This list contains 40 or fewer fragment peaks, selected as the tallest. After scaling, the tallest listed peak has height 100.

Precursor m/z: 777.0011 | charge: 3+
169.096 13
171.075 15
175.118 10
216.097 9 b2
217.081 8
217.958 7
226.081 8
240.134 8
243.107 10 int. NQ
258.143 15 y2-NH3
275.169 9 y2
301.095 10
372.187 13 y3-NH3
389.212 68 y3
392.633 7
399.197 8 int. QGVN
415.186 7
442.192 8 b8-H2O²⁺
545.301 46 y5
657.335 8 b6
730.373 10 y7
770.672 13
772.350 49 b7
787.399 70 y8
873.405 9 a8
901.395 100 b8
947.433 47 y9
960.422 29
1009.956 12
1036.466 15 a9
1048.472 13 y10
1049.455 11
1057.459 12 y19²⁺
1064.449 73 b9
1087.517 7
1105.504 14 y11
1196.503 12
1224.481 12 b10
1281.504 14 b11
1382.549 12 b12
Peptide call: [Carbamidomethyl]-GTGERVDEYC[Carbamidomethyl]GTC[Carbamidomethyl]GGQGVNQK
How sure: 55%
Other possibilities: GTGE[Carbamidomethyl]RVDEYC[Carbamidomethyl]GTC[Carbamidomethyl]GGQGVNQK [5%]
Localization is not certain.

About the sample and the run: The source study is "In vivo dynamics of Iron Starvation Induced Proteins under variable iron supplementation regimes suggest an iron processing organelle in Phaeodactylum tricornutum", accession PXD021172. Derived from Phaeodactylum tricornutum. Conditions of this sample: material: cells. Proteolytic enzyme: trypsin. Recorded on Q Exactive Plus.